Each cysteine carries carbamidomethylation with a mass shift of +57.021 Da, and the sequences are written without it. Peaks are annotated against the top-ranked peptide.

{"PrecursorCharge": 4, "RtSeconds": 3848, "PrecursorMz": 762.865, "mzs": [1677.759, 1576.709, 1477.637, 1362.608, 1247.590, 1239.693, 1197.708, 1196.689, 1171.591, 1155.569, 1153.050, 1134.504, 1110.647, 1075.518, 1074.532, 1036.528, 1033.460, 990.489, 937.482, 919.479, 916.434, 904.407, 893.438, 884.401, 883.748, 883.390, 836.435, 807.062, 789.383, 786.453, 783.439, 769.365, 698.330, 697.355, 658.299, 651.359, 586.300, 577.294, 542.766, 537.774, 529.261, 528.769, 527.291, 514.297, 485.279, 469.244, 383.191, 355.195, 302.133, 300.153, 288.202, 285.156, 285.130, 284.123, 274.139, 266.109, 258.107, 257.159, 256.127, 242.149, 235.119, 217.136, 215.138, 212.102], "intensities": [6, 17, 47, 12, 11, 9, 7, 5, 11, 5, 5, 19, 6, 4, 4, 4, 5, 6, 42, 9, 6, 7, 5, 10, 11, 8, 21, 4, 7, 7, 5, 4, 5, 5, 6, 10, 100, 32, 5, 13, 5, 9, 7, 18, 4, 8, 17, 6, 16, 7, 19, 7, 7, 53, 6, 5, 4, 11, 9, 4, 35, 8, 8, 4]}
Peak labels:
| m/z | ion |
|---|---|
| 215.138 | int. LT |
| 235.119 | int. PH |
| 258.107 | int. AAD |
| 274.139 | a3 |
| 284.123 | b3-18 |
| 288.202 | y2 |
| 302.133 | b3 |
| 383.191 | b4-18 |
| 469.244 | y8^2 |
| 514.297 | y4 |
| 528.769 | y9-18^2 |
| 529.261 | y9-17^2 |
| 537.774 | y9^2 |
| 577.294 | y10-18^2 |
| 586.300 | y10^2 |
| 651.359 | y5 |
| 658.299 | int. PHTGQH |
| 836.435 | y7 |
| 916.434 | y24^3 |
| 919.479 | y8-18 |
| 937.482 | y8 |
| 1074.532 | y9 |
| 1153.050 | y20^2 |
| 1171.591 | y10 |
Call: [Acetyl]-SATVDDLTEDFDRLAADPHTGQHPELR
Confidence in the match: probable, 90%
Modifications: acetylation on the N-terminus
Bond coverage: 9 of 26
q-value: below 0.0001
Species: Phaeodactylum tricornutum
Neutral mass: 3047.431 Da
Order not fixed by the main ion series: S1-T3, V4-L7, T8-D17, G21-Q22, P24-E25, L26-R27

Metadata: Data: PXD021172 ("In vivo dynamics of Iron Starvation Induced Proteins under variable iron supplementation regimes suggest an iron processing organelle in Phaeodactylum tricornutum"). Sample source (organism): Phaeodactylum tricornutum. Recorded for this sample: material: cells. The digesting enzyme was trypsin. Acquisition instrument: Q Exactive Plus.